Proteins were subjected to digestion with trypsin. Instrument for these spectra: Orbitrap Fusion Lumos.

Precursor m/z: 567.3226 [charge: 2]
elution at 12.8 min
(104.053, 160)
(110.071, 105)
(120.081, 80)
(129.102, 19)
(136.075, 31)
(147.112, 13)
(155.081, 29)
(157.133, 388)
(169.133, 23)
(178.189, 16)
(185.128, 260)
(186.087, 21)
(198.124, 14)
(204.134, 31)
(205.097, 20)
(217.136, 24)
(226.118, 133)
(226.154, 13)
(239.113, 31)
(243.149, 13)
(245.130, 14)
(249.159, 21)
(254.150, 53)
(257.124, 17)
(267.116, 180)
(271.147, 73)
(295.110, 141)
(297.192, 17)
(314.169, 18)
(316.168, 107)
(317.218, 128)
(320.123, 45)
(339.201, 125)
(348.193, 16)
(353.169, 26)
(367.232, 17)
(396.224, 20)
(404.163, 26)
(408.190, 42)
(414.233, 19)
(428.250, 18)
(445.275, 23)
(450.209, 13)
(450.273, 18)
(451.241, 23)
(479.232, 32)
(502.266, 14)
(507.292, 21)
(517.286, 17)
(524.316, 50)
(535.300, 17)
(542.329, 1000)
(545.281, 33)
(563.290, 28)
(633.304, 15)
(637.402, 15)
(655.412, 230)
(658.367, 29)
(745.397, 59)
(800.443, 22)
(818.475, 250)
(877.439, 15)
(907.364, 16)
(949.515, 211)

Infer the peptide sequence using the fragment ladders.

Given a precursor m/z of 567.3226 and a charge of 2+, the neutral mass equals 1132.631 Da.

The y series is read from the C-terminus and starts from water plus a proton (19.018):
y1 147.112: +128.094 = K
y2 204.134: +57.022 = G
y3 317.218: +113.084 = L/I
y4 445.275: +128.057 = Q
y5 542.329: +97.054 = P
y6 655.412: +113.083 = L/I
y7 818.475: +163.063 = Y
y8 949.515: +131.040 = M
What is left from the last y ion to MH+: 184.12 = maybe A + L/I; order not shown

b-ion series, N-terminus onward, starting at 1.007 (a proton):
b2 185.128: +184.121 = maybe A + L/I; order not shown
b3 316.168: +131.040 = M
b4 479.232: +163.064 = Y

Combined: [184.121]MYLPQLGK. These steps give only the mass of each gap. Any L could be I.

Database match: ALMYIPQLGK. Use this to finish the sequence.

- AL: calculated 184.121, observed 184.121
Whole peptide: calculated 1132.631 Da, measured 1132.631.

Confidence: near certain
Labelled peaks: 104.053 M immonium, 129.102 y1-H2O, 136.075 Y immonium, 147.112 y1, 157.133 a2, 185.128 b2, 198.124 int. PQ-CO, 204.134 y2, 217.136 int. LM-CO, 226.118 int. PQ, 245.130 int. LM, 267.116 int. MY-CO, 295.110 int. MY, 316.168 b3, 317.218 y3, 339.201 int. IPQ, 396.224 int. PQLG, 428.250 y4-NH3, 445.275 y4, 479.232 b4, 502.266 int. YIPQ, 542.329 y5, 655.412 y6, 818.475 y7, 949.515 y8